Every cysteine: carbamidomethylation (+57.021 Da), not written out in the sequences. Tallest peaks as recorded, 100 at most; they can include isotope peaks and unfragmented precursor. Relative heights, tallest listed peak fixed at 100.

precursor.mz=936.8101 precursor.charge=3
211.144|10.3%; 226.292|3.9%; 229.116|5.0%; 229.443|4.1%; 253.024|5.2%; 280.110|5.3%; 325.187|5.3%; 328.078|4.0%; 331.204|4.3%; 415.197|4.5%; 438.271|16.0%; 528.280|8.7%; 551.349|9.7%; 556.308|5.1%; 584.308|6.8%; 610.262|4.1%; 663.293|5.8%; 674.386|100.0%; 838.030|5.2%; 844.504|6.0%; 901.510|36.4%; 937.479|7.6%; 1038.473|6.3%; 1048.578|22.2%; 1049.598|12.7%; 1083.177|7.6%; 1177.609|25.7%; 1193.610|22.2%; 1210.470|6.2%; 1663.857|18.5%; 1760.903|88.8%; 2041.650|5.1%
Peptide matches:
1) IAGPVIVEDTCLCFNAFGGLPGPYIK - weak
Fragment annotation: y6+ = 674.386, y9+ = 901.510, y10+ = 1048.578, b5+ = 438.271, b6+ = 551.349, int(LP) = 211.144, int(VE) = 229.116, int(AGPV) = 325.187, int(PGPY) = 415.197, int(PGPYI) = 528.280

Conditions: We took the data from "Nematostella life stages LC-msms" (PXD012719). Origin (species): Nematostella vectensis. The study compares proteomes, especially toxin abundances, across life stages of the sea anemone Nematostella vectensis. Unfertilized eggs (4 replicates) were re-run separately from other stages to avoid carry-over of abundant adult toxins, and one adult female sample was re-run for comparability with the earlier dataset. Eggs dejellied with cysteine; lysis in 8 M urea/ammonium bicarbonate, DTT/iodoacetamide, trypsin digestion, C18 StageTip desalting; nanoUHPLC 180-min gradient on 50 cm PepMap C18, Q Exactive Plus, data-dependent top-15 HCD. The digestion used trypsin. The software merged each recognised isotope cluster into one peak at charge 1.